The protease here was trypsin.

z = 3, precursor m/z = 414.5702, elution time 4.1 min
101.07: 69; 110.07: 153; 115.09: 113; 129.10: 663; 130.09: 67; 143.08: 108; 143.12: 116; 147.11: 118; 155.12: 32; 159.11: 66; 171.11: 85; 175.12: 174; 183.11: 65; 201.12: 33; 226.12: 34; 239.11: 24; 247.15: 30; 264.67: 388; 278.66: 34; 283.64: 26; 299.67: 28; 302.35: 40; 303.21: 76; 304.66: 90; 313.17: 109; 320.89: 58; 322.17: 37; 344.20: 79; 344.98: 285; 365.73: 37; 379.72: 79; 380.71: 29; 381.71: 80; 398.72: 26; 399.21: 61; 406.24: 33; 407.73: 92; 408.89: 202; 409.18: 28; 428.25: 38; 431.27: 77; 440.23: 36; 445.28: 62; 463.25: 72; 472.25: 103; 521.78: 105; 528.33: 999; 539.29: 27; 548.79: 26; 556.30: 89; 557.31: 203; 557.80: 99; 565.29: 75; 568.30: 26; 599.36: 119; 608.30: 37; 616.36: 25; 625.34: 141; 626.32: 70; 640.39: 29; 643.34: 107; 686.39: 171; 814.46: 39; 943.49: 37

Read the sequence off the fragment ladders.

Precursor (3+) at m/z 414.5702: neutral mass 1240.689 Da.

From a start of water plus a proton (19.018), the y ions read from the C-terminal end:
y1 175.12: +156.10 = R
y2 303.21: +128.09 = K
y3 431.27: +128.06 = Q
y4 528.33: +97.06 = P
y5 599.36: +71.03 = A
y6 686.39: +87.03 = S
y7 814.46: +128.07 = Q
y8 943.49: +129.03 = E
Delta mass, final y ion to intact peptide (MH+): 298.21 = residues not identified by this step

With a proton (1.007) as the starting point, the b ladder from the N-terminus reads:
b? 428.25: +427.24 = residues not identified by this step
b? 556.30: +128.05 = Q
b? 643.34: +87.04 = S

So far the sequence reads {298.21}EQSAPQKR, with masses in place of the unread parts.

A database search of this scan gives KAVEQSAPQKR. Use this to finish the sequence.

The gap of 298.21 is KAV, calculated 298.200.
The whole peptide comes to 1240.689 Da, against 1240.689 measured.

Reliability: almost certain
Annotated peaks:
mz,ion
101.07,imm(Q)
143.12,AV-CO internal
171.11,AV internal
175.12,y1
183.11,b2-NH3
226.12,PQ internal
264.67,y4^2
278.66,b5^2
303.21,y2
313.17,b6-H2O^2
322.17,b6^2
398.72,y7-H2O^2
399.21,y7-NH3^2
407.73,y7^2
408.89,precursor-NH3^3
428.25,b4
431.27,y3
463.25,y8-H2O^2
472.25,y8^2
521.78,y9^2
528.33,y4
539.29,b5-NH3
548.79,y10-NH3^2
556.30,b5
557.31,y10^2
599.36,y5
625.34,b6-H2O
626.32,b6-NH3
643.34,b6
686.39,y6
814.46,y7
943.49,y8